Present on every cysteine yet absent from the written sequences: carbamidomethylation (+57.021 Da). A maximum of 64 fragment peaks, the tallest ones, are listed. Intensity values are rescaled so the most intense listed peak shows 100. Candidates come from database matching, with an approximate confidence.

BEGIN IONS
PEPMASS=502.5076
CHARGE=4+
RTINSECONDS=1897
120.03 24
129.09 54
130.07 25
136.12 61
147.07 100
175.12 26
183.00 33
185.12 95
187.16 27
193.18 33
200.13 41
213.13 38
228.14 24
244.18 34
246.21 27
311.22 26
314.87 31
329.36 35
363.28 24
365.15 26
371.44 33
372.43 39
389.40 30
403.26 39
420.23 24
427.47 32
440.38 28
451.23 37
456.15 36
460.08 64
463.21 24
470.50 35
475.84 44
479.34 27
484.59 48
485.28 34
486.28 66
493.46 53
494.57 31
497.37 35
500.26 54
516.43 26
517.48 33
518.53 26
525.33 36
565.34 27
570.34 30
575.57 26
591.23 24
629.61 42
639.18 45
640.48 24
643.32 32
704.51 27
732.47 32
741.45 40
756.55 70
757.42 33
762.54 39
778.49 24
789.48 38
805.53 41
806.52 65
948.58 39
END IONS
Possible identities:
* LRTEQQLGYLTAM[Oxidation]HSSR (firm)
Modifications: oxidation on M13
Precursor error: +0.5 ppm
Backbone bonds with an ion: 9 of 16
Organism: Toxoplasma gondii
Precursor neutral mass: 2006.001 Da
Residues whose order the peaks leave open: L1-T3, L7-Y9, A12-M13, H14-S16
Fragment annotation: y1 175.12, y4 486.28, y6 704.51, y7 805.53, y8^2 460.08, b3 371.44, b4 500.26, b5^2 314.87, b6 756.55, imm(Y) 136.12, b6+i 757.42

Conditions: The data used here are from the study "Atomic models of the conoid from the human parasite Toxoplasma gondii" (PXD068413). In terms of species, the sample is from Toxoplasma gondii. Protease used: trypsin. Instrument for these spectra: Orbitrap Eclipse. Fragment masses are of low resolution, good to about 0.5 m/z.